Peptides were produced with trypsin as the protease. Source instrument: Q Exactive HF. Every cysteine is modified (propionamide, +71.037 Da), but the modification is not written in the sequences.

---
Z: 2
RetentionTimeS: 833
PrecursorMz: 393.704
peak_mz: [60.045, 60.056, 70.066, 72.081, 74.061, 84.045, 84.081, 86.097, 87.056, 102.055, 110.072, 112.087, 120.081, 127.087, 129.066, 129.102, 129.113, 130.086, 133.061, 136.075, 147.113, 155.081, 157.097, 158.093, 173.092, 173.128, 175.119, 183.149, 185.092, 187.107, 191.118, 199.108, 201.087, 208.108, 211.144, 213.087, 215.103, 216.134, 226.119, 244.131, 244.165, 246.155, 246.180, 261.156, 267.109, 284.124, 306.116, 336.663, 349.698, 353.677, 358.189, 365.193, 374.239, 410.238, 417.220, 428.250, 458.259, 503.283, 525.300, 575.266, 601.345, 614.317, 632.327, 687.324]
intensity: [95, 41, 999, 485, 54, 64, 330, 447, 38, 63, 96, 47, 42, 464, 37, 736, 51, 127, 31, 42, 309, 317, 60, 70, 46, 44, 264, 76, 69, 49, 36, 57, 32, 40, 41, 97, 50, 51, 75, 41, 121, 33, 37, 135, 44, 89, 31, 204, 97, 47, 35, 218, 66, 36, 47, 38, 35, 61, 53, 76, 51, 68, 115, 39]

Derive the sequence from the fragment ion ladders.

The 2+ precursor at m/z 393.704 corresponds to a neutral mass of 785.393 Da.

Take water plus a proton (19.018) as the start and read the y series from the C-terminus:
y1 147.113: +128.095 = K
y2 261.156: +114.043 = N
y3 374.239: +113.083 = L/I
y4 503.283: +129.044 = E
y5 632.327: +129.044 = E
Step from the final y ion to the whole peptide (MH+): 154.07 = a gap (could be G + P, in either order)

b series from the N-terminal end, starting value H+ (1.007):
b2 155.081: +154.074 = a gap (could be G + P, in either order)
b3 284.124: +129.043 = E

Combined: <gap 154.074>EELNK. These steps give only the mass of each gap. Any L could be I.

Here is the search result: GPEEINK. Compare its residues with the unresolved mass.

GP accounts for the 154.074 gap (calc. 154.074).
Its calculated mass is 785.392 Da, and the precursor gives 785.393.

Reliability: almost certain, 99%
Peak labels:
P immonium	70.066
E-H2O immonium	84.045
K-NH3 immonium	84.081
L/I immonium	86.097
N immonium	87.056
E immonium	102.055
a2	127.087
y1-H2O	129.102
y1-NH3	130.086
y1	147.113
b2	155.081
y2-NH3	244.131
y2	261.156
b3	284.124
y6^2	365.193
y3	374.239
y4	503.283
y5-H2O	614.317
y5	632.327